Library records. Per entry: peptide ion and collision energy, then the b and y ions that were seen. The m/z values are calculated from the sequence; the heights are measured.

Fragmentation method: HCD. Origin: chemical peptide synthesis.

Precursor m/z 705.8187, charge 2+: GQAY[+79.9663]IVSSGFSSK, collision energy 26
[147.113,50] [y1] | [186.087,540] [b2] | [234.145,70] [y2] | [257.124,280] [b3] | [321.177,130] [y3] | [468.245,50] [y4]
[500.154,300] [b4] | [525.267,160] [y5] | [612.299,300] [y6] | [613.279,440] [y11^2+] | [699.331,1000] [y7] | [712.307,180] [b6]
[798.399,650] [y8] | [911.483,490] [y9] | [1090.460,20] [b10] | [1154.513,440] [y10] | [1225.550,650] [y11]

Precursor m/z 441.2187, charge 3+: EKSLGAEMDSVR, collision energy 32
[173.092,30] [b3^2+] | [175.119,260] [y1] | [258.145,120] [b2] | [274.187,90] [y2] | [304.147,30] [y5^2+] | [345.177,20] [b3]
[361.219,590] [y3] | [476.246,1000] [y4] | [515.282,20] [b5] | [586.320,60] [b6] | [607.287,610] [y5] | [715.362,50] [b7]
[736.329,120] [y6] | [864.388,20] [y8]

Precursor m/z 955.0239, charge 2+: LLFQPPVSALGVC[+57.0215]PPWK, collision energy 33
[147.113,22] [y1] | [227.175,618] [b2] | [333.192,34] [y2] | [374.244,157] [b3] | [430.245,90] [y3] | [502.302,56] [b4]
[514.273,11] [y9^2+] | [527.298,652] [y4] | [599.355,22] [b5] | [655.850,67] [y12^2+] | [687.328,270] [y5] | [704.376,1000] [y13^2+]
[786.397,45] [y6] | [843.418,236] [y7] | [956.502,135] [y8] | [1027.539,79] [y9] | [1114.571,146] [y10] | [1213.640,34] [y11]
[1310.693,146] [y12] | [1407.745,438] [y13]

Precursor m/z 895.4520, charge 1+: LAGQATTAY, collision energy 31
[182.081,107] [y1] | [185.128,1000] [b2] | [242.150,196] [b3] | [253.118,286] [y2] | [354.166,143] [y3] | [370.208,893] [b4]
[441.246,625] [b5] | [455.214,179] [y4] | [526.251,36] [y5] | [542.293,232] [b6] | [643.341,125] [b7] | [711.331,18] [y7]
[714.378,71] [b8]

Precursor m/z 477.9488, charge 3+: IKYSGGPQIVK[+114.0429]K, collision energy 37
[147.113,130] [y1] | [242.186,150] [b2] | [352.192,30] [b7^2+] | [389.251,1000] [y2] | [405.250,210] [b3] | [413.761,120] [y6^2+]
[416.222,20] [b8^2+] | [442.272,20] [y7^2+] | [488.319,670] [y3] | [492.282,20] [b4] | [549.303,30] [b5] | [601.403,390] [y4]
[606.325,350] [b6] | [659.878,10] [y11^2+] | [703.377,30] [b7] | [729.462,50] [y5] | [826.515,40] [y6] | [831.436,120] [b8]
[883.536,20] [y7] | [940.557,30] [y8] | [1027.589,30] [y9]

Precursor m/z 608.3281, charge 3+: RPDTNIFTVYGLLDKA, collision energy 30
[218.150,160] [y2] | [333.177,220] [y3] | [349.185,100] [b6^2+] | [422.719,110] [b7^2+] | [446.261,260] [y4] | [473.243,300] [b8^2+]
[584.279,770] [b5] | [616.366,620] [y6] | [697.363,1000] [b6] | [779.430,740] [y7] | [844.431,350] [b7] | [878.498,250] [y8]
[945.479,250] [b8] | [979.546,340] [y9] | [1044.547,290] [b9] | [1126.614,80] [y10]

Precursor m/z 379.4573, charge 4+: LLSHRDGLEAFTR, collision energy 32
[175.119,410] [y1] | [212.121,80] [y3^2+] | [227.175,140] [b2] | [276.167,1000] [y2] | [314.207,20] [b3] | [390.212,260] [b7^2+]
[423.235,660] [y3] | [446.754,130] [b8^2+] | [454.727,80] [y8^2+] | [494.272,290] [y4] | [511.275,120] [b9^2+] | [532.778,10] [y9^2+]
[546.793,10] [b10^2+] | [601.307,20] [y10^2+] | [607.367,10] [b5] | [620.328,10] [b11^2+] | [623.315,50] [y5] | [644.823,40] [y11^2+]
[722.394,10] [b6] | [779.416,150] [b7] | [892.500,40] [b8] | [908.447,40] [y8] | [1021.543,30] [b9]